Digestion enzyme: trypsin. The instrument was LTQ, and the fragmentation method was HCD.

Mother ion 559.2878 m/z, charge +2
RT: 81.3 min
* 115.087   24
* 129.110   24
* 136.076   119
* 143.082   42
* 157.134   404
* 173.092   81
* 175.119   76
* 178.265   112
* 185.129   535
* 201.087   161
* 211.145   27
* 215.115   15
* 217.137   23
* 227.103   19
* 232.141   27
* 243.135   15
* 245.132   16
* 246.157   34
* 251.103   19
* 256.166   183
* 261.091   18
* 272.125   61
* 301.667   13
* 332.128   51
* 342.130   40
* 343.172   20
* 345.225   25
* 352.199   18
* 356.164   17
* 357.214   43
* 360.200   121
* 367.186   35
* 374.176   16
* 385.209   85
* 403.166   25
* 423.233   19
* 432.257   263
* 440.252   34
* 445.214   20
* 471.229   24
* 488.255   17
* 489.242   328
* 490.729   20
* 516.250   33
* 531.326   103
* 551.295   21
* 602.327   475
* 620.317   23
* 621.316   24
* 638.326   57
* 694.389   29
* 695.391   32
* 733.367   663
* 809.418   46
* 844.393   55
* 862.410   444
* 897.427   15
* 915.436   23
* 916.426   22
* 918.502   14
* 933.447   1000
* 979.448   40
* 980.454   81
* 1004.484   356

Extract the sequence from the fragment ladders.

The uncharged mass of the precursor at m/z 559.2878 (2+) is 1116.561 Da.

Beginning at water plus a proton (19.018), read the y ions from the C-terminus:
y1 175.119: +156.101 = R
y2 246.157: +71.038 = A
y3 360.200: +114.043 = N
y4 489.242: +129.042 = E
y5 602.327: +113.085 = L/I
y6 733.367: +131.040 = M
y7 862.410: +129.043 = E
y8 933.447: +71.037 = A
y9 1004.484: +71.037 = A
MH+ - last y ion: 113.08 = L/I

b-ion series, N-terminus onward, starting at 1.007 (a proton):
b2 185.129: +184.122 = a gap that fits A + L/I (order open)
b3 256.166: +71.037 = A
b4 385.209: +129.043 = E
b5 516.250: +131.041 = M

The spectrum is assigned to LAAEMLENAR, calculated mass 1116.560 Da. These steps cannot tell L from I.

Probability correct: 0.99
Matched peaks: 115.087 internal AA-28, 143.082 internal AA, 157.134 a2, 173.092 internal AE-28, 175.119 y1, 185.129 b2, 201.087 internal AE, 217.137 internal ML-28, 243.135 internal LE, 245.132 internal ML, 246.157 y2, 256.166 b3, 261.091 internal EM, 272.125 internal AAE, 301.667 y5(2+), 332.128 internal AEM, 343.172 y3-17, 356.164 internal EML-18, 357.214 a4, 360.200 y3, 367.186 y6(2+), 374.176 internal EML, 385.209 b4, 403.166 internal AAEM, 445.214 internal AEML, 471.229 y4-18, 488.255 a5, 489.242 y4, 516.250 b5, 602.327 y5, 733.367 y6, 844.393 y7-18, 862.410 y7, 915.436 y8-18, 916.426 y8-17, 933.447 y8, 1004.484 y9
Likely interfering peptide: ITHAQSPEDYVSIGR (3+, m/z 558.28): 232.141 y2, 345.225 y3, 352.199 b3, 423.233 b4, 432.257 y4, 531.326 y5, 551.295 b5, 638.326 b6, 694.389 y6, 809.418 y7, 979.448 b9